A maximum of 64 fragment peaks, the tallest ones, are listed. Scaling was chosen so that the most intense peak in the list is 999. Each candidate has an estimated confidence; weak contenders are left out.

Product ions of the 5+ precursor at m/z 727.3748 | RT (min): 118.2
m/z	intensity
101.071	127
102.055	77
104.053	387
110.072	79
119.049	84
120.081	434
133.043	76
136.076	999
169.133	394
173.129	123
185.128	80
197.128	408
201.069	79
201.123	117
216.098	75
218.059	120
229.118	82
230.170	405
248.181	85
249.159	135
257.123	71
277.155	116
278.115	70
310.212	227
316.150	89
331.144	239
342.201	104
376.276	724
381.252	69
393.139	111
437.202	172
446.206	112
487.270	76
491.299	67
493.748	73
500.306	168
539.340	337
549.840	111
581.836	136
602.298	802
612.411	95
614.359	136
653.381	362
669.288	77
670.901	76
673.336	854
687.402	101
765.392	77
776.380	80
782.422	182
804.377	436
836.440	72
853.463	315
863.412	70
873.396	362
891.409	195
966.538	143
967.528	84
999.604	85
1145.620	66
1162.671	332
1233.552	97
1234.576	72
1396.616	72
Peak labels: y(1)+ +K[+229.1629] = 376.276, y(2)+ +Y = 539.340, y(3)+ +N = 653.381, y(4)+ +E = 782.422, y(5)+ +A = 853.463, y(6)+ +L = 966.538, y(8)+ +PV = 1162.671, y(8)++ = 581.836, b(3)+ +[+229.1629]-GEA = 487.270, b(4)+ +D = 602.298, b(5)+ +A = 673.336, b(6)+ +M = 804.377, b(7)+ +S = 891.409, b(11)+ = 1233.552, b(12)+ +Y = 1396.616, y(4)-NH3+ = 765.392, y(5)-NH3+ = 836.440, b(7)-H2O+ = 873.396, a(6)+ = 776.380, a(7)+ = 863.412, VP-CO internal = 169.133, SL-CO internal = 173.129, IA internal = 185.128, VP internal = 197.128, SL internal = 201.123, C[+57.0215]G internal = 218.059, LD internal = 229.118, YI-CO internal = 249.159, AGQ internal = 257.123, YI internal = 277.155, NY internal = 278.115, LVP internal = 310.212, SLD internal = 316.150, C[+57.0215]GL internal = 331.144, PVLA internal = 381.252, DGGY internal = 393.139, imm(Q) = 101.071, imm(E) = 102.055, imm(M) = 104.053, imm(C(cam)) = 133.043, imm(Y) = 136.076, whole tag = 230.170
Putative peptide: [+229.1629]-GEADAMSLDGGYIYIAGQC[+57.0215]GLVPVLAENYK[+229.1629] [highly likely]
Formula: C156[13C]8H256N36[15N]2O50S2 | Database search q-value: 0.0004 | Observed mass: 3631.838 Da | Residues whose order the peaks leave open: G1-A3, L8-G11, I13-V22, P23-V24

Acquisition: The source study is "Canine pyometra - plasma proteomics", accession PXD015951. The sample is from Canis lupus familiaris. The sample: material: blood plasma. The digestion used trypsin. Instrument | Q Exactive Plus.